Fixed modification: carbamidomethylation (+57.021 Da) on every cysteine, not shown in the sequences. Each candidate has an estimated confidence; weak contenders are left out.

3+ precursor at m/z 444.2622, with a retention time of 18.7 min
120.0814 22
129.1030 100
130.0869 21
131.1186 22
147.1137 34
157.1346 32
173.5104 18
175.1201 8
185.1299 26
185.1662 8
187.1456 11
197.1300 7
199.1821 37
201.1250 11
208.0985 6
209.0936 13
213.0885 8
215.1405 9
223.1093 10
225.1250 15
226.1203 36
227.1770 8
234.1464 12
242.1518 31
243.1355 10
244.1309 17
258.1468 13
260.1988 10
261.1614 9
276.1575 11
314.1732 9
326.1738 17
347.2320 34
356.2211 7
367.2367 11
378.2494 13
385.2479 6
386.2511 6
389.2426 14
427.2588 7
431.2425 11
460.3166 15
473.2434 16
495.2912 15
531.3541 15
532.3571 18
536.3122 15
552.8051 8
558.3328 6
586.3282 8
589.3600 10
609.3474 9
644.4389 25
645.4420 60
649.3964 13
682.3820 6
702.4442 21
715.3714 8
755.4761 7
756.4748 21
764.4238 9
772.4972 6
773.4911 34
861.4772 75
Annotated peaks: 120.0814 immonium F | 129.1030 y1-H2O | 130.0869 y1-NH3 | 147.1137 y1 | 199.1821 a2 | 227.1770 b2 | 258.1468 y2-H2O | 276.1575 y2 | 326.1738 int. PDI | 389.2426 y3 | 431.2425 y7(2+) | 473.2434 int. PDIF | 495.2912 y8(2+) | 536.3122 y4 | 552.8051 y9(2+) | 586.3282 int. PDIFL | 609.3474 y10(2+) | 649.3964 y5 | 682.3820 b6 | 715.3714 int. PDIFLE | 764.4238 y6 | 861.4772 y7
Assignment: LLDKPDIFLEK
Est. probability: 0.99
Molecular formula: C63H103N13O18
Calculated mass: 1329.7544 Da
Precursor mass error: +7.8 ppm
Intensity explained: 42%
Bonds covered: 10 of 10
Source protein: Vacuolar transporter chaperone 3 complex subunit 3 (VTC3, Q02725)
Organism: Saccharomyces cerevisiae
Apparently also in the isolation window: IQIAISLK (2+), giving 242.1518 b2 | 260.1988 y2 | 347.2320 y3 | 460.3166 y4 | 531.3541 y5 | 644.4389 y6 | 772.4972 y7

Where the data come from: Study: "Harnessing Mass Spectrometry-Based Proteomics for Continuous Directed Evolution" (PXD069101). The biological material was derived from Saccharomyces cerevisiae. Sample conditions: method: nano C18 LC, Orbitrap Fusion DDA, label-free. Enzymatic digestion was performed using trypsin. Ions fragmented via HCD.